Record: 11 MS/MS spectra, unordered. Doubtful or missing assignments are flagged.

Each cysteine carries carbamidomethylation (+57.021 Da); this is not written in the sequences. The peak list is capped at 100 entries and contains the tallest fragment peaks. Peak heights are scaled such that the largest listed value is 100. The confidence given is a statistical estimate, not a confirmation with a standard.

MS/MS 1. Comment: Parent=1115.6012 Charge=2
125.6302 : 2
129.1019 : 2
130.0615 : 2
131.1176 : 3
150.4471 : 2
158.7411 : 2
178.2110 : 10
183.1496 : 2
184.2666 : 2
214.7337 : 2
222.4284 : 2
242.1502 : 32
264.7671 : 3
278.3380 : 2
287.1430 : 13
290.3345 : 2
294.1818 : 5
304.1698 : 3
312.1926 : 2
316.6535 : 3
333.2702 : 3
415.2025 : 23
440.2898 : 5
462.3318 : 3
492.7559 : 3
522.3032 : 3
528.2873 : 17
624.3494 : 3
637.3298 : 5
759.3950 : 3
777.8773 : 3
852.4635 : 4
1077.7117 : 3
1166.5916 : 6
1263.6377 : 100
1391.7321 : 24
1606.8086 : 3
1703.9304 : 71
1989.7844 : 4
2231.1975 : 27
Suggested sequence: (+42.01)-MLQLPTIKPPLFGDDSFLR
Confidence: 0.90
Molecular formula: C104H164N24O28S
Calculated monoisotopic mass: 2229.1868 Da
Matched intensity: 58%
Fragment assignments: 1263.6377 [y11]; 242.1502 [internal-LQ]; 1391.7321 [y12]; 415.2025 [b3]; 528.2873 [b4]; 287.1430 [b2]; 1166.5916 [y10]; 637.3298 [y5]; 294.1818 [internal-LPT-H2O]; 440.2898 [internal-PTIK]; 522.3032 [y4]; 312.1926 [internal-LPT]

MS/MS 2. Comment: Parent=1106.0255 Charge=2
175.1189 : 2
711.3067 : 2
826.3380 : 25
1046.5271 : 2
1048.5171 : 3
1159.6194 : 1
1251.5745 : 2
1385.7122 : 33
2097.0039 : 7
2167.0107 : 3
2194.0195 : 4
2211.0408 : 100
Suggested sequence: DFYREDPEIAAMTPAEVTR
Confidence: 0.90
Molecular formula: C96H147N25O33S
Calculated monoisotopic mass: 2210.0314 Da
Matched intensity: 92%
Fragment assignments: 2211.0408 [prec]; 1385.7122 [y13]; 826.3380 [b6]; 1048.5171 [y18++]; 711.3067 [b5]; 175.1189 [y1]; 1046.5271 [y10]; 1159.6194 [y11]

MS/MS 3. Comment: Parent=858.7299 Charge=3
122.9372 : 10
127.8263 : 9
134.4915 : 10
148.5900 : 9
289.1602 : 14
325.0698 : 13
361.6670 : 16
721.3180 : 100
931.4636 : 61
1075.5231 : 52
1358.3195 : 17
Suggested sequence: ASSESDNLYGTFNLGSPIPGYDNR
Confidence: 0.60
Fragment assignments: 721.3180 [y6]; 931.4636 [y8]; 1075.5231 [y10]; 289.1602 [y2]

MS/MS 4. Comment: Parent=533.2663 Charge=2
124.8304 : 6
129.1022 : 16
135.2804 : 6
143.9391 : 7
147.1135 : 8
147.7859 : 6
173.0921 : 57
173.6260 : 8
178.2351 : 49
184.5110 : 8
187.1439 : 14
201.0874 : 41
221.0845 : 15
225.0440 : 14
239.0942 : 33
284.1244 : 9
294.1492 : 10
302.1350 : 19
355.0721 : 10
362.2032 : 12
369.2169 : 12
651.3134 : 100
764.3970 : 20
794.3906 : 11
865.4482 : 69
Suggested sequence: AETLSAMTNK
Confidence: 0.99
Molecular formula: C43H76N12O17S
Calculated monoisotopic mass: 1064.5172 Da
Matched intensity: 63%
Fragment assignments: 651.3134 [y6]; 865.4482 [y8]; 173.0921 [a2]; 201.0874 [b2]; 764.3970 [y7]; 302.1350 [b3]; 129.1022 [y1-H2O]; 362.2032 [y3]; 284.1244 [b3-H2O]; 147.1135 [y1]

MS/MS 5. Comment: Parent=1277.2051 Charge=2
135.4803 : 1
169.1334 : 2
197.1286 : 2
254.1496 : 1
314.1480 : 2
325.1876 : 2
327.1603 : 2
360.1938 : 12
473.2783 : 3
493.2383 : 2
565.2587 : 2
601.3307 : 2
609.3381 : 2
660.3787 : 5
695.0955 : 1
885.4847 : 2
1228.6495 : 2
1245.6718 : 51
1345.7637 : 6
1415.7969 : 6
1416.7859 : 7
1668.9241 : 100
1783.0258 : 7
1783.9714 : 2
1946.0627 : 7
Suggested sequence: VQGGAPVYLPGVAVPAGGVGFPIFQR
Confidence: 0.60
Fragment assignments: 1668.9241 [y17]; 1245.6718 [y12]; 360.1938 [internal-PVY]; 1415.7969 [y14]; 660.3787 [y5]; 473.2783 [internal-PVYL]; 314.1480 [internal-QGGA]; 609.3381 [b7]; 1228.6495 [y12-NH3]; 885.4847 [b9]; 493.2383 [b6-NH3]; 197.1286 [internal-PV]; 169.1334 [internal-PV-CO]; 325.1876 [internal-GAPV]; 254.1496 [internal-PGV]

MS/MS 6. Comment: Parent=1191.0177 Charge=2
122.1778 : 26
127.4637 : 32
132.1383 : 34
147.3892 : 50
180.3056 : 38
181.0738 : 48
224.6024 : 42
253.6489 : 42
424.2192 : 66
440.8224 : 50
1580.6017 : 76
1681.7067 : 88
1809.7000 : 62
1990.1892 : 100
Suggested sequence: ESVSPSLTGQSTDTDYSSDGGYK
Confidence: 0.60
Fragment assignments: 1681.7067 [y16]; 424.2192 [y4]

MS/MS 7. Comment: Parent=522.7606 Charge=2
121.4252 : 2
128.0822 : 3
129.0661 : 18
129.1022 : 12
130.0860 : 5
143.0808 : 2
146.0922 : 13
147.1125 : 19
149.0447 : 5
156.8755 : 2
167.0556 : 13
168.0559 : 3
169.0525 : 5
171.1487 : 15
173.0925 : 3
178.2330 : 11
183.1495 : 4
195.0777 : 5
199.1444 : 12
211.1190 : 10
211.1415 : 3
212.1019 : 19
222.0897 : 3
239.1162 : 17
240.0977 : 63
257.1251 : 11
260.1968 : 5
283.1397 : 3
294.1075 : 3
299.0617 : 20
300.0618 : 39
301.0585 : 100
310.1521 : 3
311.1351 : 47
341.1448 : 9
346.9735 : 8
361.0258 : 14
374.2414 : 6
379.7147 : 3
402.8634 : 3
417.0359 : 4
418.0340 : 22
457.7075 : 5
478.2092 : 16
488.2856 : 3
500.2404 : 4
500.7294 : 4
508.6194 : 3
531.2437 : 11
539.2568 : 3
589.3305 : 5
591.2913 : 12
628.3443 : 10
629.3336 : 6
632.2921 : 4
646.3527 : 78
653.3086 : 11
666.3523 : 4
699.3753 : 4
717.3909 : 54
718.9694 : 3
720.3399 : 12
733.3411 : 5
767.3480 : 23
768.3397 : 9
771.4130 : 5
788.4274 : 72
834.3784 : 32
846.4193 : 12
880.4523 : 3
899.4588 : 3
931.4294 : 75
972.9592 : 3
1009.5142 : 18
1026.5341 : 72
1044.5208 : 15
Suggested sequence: LPNELGNCK
Confidence: 0.99
Molecular formula: C43H73N13O15S
Calculated monoisotopic mass: 1043.5070 Da
Matched intensity: 17%
Fragment assignments: 931.4294 [y8]; 834.3784 [y7]; 147.1125 [y1]; 478.2092 [y4]; 591.2913 [y5]; 720.3399 [y6]; 129.1022 [y1-H2O]; 130.0860 [y1-NH3]; 457.7075 [y8-NH3++]; 183.1495 [a2]; 211.1415 [b2]

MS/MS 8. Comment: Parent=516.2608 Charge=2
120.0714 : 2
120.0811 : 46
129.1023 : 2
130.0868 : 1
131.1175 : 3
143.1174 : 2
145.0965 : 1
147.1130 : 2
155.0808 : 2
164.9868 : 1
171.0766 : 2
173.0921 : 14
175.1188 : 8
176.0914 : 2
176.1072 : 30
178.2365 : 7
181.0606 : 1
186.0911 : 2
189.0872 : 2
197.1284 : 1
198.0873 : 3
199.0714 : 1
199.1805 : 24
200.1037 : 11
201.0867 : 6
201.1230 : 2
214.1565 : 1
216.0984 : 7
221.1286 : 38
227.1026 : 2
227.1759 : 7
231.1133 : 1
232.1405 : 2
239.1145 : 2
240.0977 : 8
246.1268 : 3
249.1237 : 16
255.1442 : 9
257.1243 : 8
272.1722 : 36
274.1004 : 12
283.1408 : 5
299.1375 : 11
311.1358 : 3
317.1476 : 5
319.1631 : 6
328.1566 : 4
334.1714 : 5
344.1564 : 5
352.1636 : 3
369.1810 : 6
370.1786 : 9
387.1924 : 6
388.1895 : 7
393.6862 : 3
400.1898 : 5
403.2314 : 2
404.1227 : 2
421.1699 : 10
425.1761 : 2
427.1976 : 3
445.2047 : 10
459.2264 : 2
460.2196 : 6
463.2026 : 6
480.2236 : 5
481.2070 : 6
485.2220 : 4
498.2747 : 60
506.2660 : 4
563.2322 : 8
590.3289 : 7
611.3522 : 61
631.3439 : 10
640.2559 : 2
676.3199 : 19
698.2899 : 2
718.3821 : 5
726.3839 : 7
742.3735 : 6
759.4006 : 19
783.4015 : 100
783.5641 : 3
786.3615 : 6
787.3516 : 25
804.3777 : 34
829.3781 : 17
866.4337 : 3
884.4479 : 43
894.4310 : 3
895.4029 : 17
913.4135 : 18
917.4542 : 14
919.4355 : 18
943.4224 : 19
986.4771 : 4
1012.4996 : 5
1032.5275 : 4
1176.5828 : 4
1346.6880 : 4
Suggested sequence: FTGDLPEPR
Confidence: 0.99
Molecular formula: C46H70N12O15
Calculated monoisotopic mass: 1030.5084 Da
Matched intensity: 37%
Fragment assignments: 783.4015 [y7]; 611.3522 [y5]; 120.0811 [F immonium]; 884.4479 [y8]; 221.1286 [a2]; 272.1722 [y2]; 249.1237 [b2]; 421.1699 [b4]; 255.1442 [y2-NH3]; 175.1188 [y1]; 726.3839 [y6]; 866.4337 [y8-H2O]; 227.1026 [internal-PE]; 231.1133 [b2-H2O]

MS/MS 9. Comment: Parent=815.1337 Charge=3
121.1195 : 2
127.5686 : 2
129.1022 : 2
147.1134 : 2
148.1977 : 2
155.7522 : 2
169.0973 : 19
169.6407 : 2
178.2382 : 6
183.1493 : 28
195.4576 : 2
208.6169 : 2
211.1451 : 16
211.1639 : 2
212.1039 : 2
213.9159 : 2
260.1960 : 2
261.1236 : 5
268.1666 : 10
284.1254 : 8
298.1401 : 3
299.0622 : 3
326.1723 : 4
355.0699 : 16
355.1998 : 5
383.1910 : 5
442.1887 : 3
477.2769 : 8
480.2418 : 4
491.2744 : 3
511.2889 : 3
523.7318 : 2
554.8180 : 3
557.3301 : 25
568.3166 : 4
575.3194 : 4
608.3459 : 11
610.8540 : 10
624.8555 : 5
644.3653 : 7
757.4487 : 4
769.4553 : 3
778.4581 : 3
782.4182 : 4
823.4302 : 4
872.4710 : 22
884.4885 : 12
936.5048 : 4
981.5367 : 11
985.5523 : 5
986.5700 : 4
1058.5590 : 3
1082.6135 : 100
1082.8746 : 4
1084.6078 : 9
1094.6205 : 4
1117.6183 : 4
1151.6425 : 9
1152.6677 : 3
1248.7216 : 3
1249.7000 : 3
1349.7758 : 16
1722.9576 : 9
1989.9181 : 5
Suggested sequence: IPPADVKPYIPAVPLDLSPEAIK
Confidence: 0.99
Molecular formula: C116H187N25O32
Calculated monoisotopic mass: 2442.3774 Da
Matched intensity: 64%
Fragment assignments: 1082.6135 [y10]; 183.1493 [a2]; 557.3301 [y5]; 872.4710 [y8]; 169.0973 [internal-PA]; 211.1451 [b2]; 1349.7758 [y13]; 981.5367 [b9]; 268.1666 [internal-PAV]; 1722.9576 [y16]; 284.1254 [internal-PAD]; 644.3653 [y6]; 985.5523 [y9]; 383.1910 [internal-PADV]; 261.1236 [internal-PY]; 757.4487 [y7]; 575.3194 [b6-H2O]; 326.1723 [internal-PLD]; 1094.6205 [b10]; 298.1401 [internal-PEA]; 491.2744 [b9++]; 511.2889 [internal-PADVK]; 129.1022 [y1-H2O]; 260.1960 [y2]; 147.1134 [y1]

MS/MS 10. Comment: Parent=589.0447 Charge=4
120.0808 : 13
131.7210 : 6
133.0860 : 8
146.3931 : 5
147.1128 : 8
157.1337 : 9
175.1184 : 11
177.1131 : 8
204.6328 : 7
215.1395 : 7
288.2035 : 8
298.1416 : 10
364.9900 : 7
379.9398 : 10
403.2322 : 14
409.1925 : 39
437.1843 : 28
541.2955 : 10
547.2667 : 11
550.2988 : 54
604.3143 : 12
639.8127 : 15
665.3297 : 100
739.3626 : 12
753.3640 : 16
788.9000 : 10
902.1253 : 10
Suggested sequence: FVHSENQHLVSPEALDFLDR
Confidence: 0.90
Molecular formula: C105H157N29O33
Calculated monoisotopic mass: 2352.1499 Da
Matched intensity: 49%
Fragment assignments: 665.3297 [y5]; 550.2988 [y4]; 639.8127 [b11++]; 403.2322 [y3]; 120.0808 [F immonium]; 175.1184 [y1]; 298.1416 [internal-PEA]

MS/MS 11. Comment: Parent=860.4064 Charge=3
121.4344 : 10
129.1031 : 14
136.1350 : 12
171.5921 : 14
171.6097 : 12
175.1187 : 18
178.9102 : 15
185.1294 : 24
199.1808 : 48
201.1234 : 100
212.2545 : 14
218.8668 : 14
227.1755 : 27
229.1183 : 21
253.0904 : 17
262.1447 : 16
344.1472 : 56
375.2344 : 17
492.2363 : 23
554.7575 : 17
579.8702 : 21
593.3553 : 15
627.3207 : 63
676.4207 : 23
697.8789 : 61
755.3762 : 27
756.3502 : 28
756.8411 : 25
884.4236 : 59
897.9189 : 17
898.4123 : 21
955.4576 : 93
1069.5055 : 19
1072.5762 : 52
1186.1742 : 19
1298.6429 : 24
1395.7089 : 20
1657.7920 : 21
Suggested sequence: DIDVDKVHDIMDDIAEQHDISR
Confidence: 0.90
Molecular formula: C107H171N31O41S
Calculated monoisotopic mass: 2578.1969 Da
Matched intensity: 44%
Fragment assignments: 201.1234 [a2]; 955.4576 [y8]; 627.3207 [y5]; 884.4236 [y7]; 344.1472 [b3]; 755.3762 [y6]; 185.1294 [internal-IA]; 229.1183 [b2]; 175.1187 [y1]; 375.2344 [y3]

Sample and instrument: Organisms in this study: Spodoptera frugiperda and Trichoplusia ni. Digestion enzyme: trypsin. Where isotope peaks gave a fragment's charge, it was converted to its singly charged m/z.